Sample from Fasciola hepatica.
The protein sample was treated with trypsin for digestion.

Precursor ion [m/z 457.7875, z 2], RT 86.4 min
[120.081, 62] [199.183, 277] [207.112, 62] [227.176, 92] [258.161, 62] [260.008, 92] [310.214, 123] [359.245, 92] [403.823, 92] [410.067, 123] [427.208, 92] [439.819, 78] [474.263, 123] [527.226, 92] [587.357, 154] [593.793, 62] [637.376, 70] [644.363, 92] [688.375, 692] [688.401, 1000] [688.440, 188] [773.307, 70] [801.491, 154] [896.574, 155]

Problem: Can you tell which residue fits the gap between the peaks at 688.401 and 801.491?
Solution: Observed difference: 113.090. Matching residue: leucine or isoleucine (L/I). Residue mass: 113.084.

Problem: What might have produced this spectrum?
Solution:
#1 IITLDALR: 99%

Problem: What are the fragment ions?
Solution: 199.183 is a2, 227.176 is b2, 310.214 is b3-H2O, 359.245 is y3, 474.263 is y4, 587.357 is y5, 688.401 is y6, 801.491 is y7

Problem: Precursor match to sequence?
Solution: theoretical_mz=457.7871; error=+0.9 ppm.

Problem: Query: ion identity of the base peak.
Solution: m/z 688.401 is y6: the last 6 residues (TLDALR), charge 1+.

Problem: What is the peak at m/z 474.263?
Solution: You are looking at y4 at m/z 474.263, which corresponds to the last 4 residues (DALR), charge 1+.